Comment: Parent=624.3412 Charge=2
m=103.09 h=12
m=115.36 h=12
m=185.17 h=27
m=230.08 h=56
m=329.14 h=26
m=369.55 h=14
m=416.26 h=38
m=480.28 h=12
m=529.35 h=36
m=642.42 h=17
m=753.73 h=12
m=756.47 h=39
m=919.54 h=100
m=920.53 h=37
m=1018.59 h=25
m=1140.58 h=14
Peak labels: y4 (416.26); y5 (529.35); y6 (642.42); y7 (756.47); y8 (919.54); y9 (1018.59); b2 (230.08); b3 (329.14)
Candidate: NDVYNLLGIRA, 0.99
Monoisotopic mass: 1246.6670 Da; Matched intensity: 70%; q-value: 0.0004; Protein: GTP cyclohydrolase 1 (folE, A0A4P9C6U5); Protein positions: 176-186; Species: Eubacterium maltosivorans; Measured neutral mass: 1246.668 Da; Residues the ladder does not order: N1-D2, G8-A11

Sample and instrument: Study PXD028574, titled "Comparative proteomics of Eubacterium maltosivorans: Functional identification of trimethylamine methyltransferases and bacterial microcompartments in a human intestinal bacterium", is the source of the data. Derived from Eubacterium maltosivorans. Conditions of this sample: material: cells; medium: basal medium with 2.5 g/L peptone and 2.5 g/L yeast extract; treatment: betaine; dose: 20 mM; time: late exponential phase. enzyme=trypsin. Precursors were fragmented using HCD; instrument: Orbitrap Exploris 480.